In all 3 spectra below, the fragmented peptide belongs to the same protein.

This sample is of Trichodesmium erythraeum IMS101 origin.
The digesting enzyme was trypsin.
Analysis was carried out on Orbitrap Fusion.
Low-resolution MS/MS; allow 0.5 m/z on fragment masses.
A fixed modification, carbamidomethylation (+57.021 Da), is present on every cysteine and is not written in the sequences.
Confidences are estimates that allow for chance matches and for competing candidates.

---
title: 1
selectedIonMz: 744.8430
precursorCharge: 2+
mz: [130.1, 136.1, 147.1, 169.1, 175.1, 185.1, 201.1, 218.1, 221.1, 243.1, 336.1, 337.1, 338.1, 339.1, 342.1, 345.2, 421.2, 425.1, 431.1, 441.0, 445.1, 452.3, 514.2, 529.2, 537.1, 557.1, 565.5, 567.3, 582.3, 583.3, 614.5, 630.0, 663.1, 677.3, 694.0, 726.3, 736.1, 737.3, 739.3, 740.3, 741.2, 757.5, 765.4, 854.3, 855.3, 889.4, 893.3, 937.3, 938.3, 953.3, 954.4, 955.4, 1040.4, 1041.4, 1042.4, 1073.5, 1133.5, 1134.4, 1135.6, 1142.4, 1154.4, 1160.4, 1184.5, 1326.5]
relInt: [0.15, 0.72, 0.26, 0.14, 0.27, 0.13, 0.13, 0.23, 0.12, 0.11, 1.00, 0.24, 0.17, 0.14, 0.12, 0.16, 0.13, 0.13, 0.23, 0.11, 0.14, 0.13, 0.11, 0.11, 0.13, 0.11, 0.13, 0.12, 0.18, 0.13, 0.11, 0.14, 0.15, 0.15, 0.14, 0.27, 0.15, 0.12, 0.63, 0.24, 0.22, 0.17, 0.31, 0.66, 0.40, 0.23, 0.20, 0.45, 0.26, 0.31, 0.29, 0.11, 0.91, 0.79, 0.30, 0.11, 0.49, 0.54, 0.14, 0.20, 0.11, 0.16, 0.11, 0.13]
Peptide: YGDISVDCAYGLR
Estimated confidence: almost certain
Labelled peaks:
y1 175.1
y3 345.2
y6 739.3
y7 854.3
y8 953.3
y9 1040.4
b2 221.1
b3 336.1
b4-H2O 431.1
a4 421.2
y6 isotope 740.3
y7 isotope 855.3

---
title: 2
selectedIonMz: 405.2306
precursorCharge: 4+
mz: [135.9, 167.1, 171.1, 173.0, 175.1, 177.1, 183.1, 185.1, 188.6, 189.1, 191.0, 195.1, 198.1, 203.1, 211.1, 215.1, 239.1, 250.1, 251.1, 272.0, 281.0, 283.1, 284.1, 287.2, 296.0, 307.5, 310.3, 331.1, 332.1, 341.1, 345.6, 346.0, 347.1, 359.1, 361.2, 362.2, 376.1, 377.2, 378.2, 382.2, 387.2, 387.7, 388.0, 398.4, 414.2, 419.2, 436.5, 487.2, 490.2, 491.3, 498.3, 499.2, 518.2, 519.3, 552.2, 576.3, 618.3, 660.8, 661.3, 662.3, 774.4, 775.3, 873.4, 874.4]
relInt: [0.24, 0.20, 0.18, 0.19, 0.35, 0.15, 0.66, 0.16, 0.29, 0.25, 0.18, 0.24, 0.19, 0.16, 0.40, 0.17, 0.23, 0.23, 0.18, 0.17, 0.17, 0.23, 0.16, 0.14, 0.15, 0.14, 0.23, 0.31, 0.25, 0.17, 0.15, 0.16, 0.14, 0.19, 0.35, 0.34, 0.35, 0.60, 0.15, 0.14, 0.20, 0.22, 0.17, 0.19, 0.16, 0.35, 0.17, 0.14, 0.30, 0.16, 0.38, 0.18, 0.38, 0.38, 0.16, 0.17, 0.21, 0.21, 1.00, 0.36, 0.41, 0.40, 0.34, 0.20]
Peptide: QVGHLPLVLYHWR
Estimated confidence: almost certain
Labelled peaks:
y1 175.1
y2 361.2
y3 498.3
y4 661.3
y4++ 331.1
y5 774.4
y5++ 387.7
y6 873.4
b2-NH3 211.1
b5-NH3 518.2
y4 isotope 662.3
y6 isotope 874.4

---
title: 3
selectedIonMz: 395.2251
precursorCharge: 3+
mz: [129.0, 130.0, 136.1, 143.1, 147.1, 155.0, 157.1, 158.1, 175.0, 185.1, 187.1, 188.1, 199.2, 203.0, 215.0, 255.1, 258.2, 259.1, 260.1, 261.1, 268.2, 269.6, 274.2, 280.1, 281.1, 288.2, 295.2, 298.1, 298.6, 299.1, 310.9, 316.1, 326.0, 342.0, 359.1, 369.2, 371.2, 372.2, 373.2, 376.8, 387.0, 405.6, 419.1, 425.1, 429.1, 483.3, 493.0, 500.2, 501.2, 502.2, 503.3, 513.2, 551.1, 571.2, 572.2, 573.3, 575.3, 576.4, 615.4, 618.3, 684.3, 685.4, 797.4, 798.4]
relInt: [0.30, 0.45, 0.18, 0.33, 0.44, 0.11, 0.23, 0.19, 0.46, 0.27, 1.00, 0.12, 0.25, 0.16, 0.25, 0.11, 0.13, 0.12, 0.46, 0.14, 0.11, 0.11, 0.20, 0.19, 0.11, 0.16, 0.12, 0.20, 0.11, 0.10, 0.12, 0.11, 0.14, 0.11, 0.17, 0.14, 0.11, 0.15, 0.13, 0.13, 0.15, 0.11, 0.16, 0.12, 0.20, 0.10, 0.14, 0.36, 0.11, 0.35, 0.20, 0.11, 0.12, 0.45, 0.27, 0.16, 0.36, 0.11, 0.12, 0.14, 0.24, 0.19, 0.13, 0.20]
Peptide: TTALIIAGMHR
Estimated confidence: almost certain
Labelled peaks:
y1 175.0
y4 500.2
y5 571.2
y7 797.4
b2 203.0
b3 274.2
b8++ 371.2
y3-H2O 425.1
b4-H2O 369.2
y6 or b7 684.3
y4 isotope 501.2

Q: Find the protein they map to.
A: Glycosyl transferase, group 1 (Tery_1360, Q116A2).